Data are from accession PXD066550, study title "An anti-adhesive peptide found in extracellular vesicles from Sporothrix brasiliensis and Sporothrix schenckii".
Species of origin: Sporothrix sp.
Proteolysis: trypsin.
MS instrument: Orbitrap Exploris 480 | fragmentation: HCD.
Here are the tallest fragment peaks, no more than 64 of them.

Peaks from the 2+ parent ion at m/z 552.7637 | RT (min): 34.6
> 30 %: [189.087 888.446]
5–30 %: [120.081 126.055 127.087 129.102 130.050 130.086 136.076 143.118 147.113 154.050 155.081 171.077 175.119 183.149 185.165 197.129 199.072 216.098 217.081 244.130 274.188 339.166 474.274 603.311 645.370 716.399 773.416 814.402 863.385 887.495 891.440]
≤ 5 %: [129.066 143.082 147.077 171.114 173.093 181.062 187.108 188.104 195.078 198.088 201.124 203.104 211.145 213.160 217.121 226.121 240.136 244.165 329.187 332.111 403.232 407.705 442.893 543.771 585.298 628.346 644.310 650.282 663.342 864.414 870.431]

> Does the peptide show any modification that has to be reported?
No, nothing to report.

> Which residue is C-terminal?
The residue is arginine (R).

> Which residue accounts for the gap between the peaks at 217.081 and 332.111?
The match is aspartate (D): gap 115.030, residue mass 115.027.

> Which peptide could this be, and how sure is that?
SEDGLEAEVR, secure, 99%

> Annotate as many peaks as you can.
[(143.118, "internal-GL-CO"), (171.114, "internal-GL"), (175.119, "y1"), (189.087, "a2"), (199.072, "b2-H2O"), (217.081, "b2"), (274.188, "y2"), (332.111, "b3"), (403.232, "y3"), (474.274, "y4"), (585.298, "y5-H2O"), (603.311, "y5"), (716.399, "y6"), (773.416, "y7"), (870.431, "y8-H2O"), (888.446, "y8")]

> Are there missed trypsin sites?
The peptide contains none.

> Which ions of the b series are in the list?
b2 and b3.

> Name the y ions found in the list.
y1, y2, y3, y4, y5, y6, y7 and y8.

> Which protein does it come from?
Eukaryotic translation initiation factor 3 subunit F (SEUCBS140593_000672, A0ABP0ARW3, Sporothrix eucalyptigena), residues 68 to 77; number of other genes with the same peptide: 2.